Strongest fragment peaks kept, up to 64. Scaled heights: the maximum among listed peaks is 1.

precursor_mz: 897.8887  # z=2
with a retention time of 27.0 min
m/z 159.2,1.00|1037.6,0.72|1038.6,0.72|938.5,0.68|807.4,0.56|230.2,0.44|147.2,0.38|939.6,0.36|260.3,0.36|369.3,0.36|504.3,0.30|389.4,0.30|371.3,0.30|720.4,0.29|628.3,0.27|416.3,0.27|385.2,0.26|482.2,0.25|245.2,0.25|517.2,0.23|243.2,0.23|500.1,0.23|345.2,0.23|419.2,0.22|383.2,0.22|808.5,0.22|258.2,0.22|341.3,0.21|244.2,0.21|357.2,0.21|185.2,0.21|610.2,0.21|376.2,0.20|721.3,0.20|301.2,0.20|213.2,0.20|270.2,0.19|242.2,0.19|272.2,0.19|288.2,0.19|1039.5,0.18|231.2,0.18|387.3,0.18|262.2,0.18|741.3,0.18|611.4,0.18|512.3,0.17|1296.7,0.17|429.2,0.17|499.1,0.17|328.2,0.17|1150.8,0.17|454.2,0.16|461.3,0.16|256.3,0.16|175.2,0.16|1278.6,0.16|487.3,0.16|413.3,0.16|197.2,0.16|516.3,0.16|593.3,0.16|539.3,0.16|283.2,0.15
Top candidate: DNDGDQIVMSSEDELK
Match confidence: confident
Matched intensity: 43%; Measured neutral mass: 1793.763 Da
Assigned peaks: 147.2 y1; 260.3 y2; 389.4 y3; 504.3 y4; 720.4 y6; 807.4 y7; 938.5 y8; 1037.6 y9; 1278.6 y11; 230.2 b2; 345.2 b3; 517.2 b5; 242.2 y2-H2O; 371.3 y3-H2O; 213.2 b2-NH3; 328.2 b3-NH3; 385.2 b4-NH3; 500.1 b5-NH3; 628.3 b6-NH3; 741.3 b7-NH3; 808.5 y7+i; 939.6 y8+i

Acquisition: The biological material was derived from Apis mellifera. Sample details: material: hemocytes; extract: cell-surface tryptic shaving peptides. enzyme=trypsin. The fragmentation method was HCD, and the measurements were made on Orbitrap Exploris 240. MS2 resolution: low (0.5 m/z tolerance).